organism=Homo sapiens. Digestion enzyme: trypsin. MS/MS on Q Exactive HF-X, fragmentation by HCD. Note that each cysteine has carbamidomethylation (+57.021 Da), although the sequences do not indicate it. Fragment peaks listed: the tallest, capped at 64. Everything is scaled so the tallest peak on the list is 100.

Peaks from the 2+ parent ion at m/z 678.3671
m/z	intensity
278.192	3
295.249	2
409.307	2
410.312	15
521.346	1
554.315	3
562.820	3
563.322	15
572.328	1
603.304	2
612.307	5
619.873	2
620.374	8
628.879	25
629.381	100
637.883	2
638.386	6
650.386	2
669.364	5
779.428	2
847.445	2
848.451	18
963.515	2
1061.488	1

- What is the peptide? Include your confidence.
  R[+6.0201]K[+4.0251]PEEES[+79.9663]PR[+6.0201]K[+4.0251]
Assignment confidence: 0.90
Next best: nothing close

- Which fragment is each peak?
  629.381 [precursor-H3PO4 2+], 848.451 [b7-H3PO4], 410.312 [y3], 669.364 [precursor-H2O 2+], 554.315 [b9-H3PO4 2+], 603.304 [b9 2+], 963.515 [y8-H3PO4], 650.386 [b5], 295.249 [b2], 779.428 [b6], 521.346 [b4], 1061.488 [y8]